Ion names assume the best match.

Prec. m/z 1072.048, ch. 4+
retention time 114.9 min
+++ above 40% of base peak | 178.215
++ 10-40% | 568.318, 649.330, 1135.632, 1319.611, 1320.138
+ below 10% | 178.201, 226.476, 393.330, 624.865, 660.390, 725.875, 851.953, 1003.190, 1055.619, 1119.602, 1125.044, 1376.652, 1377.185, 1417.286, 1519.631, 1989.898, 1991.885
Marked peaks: 649.33: y5 | 1119.60: y9 | 1135.63: b10 | 1319.61: y20 2+
Leading candidate: ILQQIEEPLALASGALPDWC[Carbamidomethyl]EQLTSK[GG]C[Carbamidomethyl]PFLIPFETR
Reliability: low
Next best: none

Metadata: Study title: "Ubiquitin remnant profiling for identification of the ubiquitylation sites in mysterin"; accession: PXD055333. Taxonomy: Homo sapiens. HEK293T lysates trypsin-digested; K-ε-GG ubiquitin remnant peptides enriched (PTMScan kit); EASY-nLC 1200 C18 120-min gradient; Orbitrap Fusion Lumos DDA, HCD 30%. Conditions of this sample: strain: HEK293T; material: cells; genotype: mysterin RING finger mutant (H4014N) overexpression; extract: K-ε-GG ubiquitin remnant peptide enrichment. The protease here was trypsin. Instrument and fragmentation method: Orbitrap Fusion Lumos, HCD.